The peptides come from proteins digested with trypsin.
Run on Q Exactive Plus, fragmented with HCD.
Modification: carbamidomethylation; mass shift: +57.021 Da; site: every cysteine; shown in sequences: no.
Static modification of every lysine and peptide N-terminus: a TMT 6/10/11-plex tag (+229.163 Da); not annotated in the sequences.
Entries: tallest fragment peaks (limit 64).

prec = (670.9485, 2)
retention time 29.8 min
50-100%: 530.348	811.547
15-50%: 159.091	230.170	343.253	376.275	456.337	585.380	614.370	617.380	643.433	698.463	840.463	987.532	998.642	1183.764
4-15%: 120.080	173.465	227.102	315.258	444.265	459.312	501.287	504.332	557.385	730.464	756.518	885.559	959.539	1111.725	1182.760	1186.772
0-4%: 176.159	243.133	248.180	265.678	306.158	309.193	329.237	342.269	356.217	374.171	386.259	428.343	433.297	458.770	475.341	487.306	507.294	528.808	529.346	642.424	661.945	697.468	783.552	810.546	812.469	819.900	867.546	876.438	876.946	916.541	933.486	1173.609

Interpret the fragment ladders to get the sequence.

The neutral mass calculated from the precursor m/z 670.9485 and charge 2+ is 1339.882 Da.

Take water plus a proton (19.018) as the start and read the y series from the C-terminus:
y1 376.275: +357.257 = K(+229.16)
y2 433.297: +57.022 = G
y3 530.348: +97.051 = P
y4 643.433: +113.085 = L/I
y5 756.518: +113.085 = L/I
y6 885.559: +129.041 = E
y7 998.642: +113.083 = L/I
Last y ion to whole peptide (MH+): 342.25 = L/I with the terminal +229.16

The b ions, taken from the N-terminus, build up from a proton (1.007):
b1 343.253: +342.246 = L/I with the terminal +229.16
b2 456.337: +113.084 = L/I
b3 585.380: +129.043 = E
b4 698.463: +113.083 = L/I
b5 811.547: +113.084 = L/I
Between the last b ion and the whole peptide (MH+ - H2O): 511.33 = an unresolved gap

Peptide: ILEIIPGK | calculated mass: 1339.884 Da. Caveat: nothing in these steps tells L from I.

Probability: 0.99
Assigned peaks:
230.17  cleaved tag
243.13  internal LE
315.26  a1
343.25  b1
356.22  internal LEI
376.28  y1
428.34  a2
433.30  y2
456.34  b2
530.35  y3
557.39  a3
585.38  b3
643.43  y4
661.95  prec-H2O++
698.46  b4
756.52  y5
783.55  a5
811.55  b5
867.55  y6-H2O
885.56  y6
998.64  y7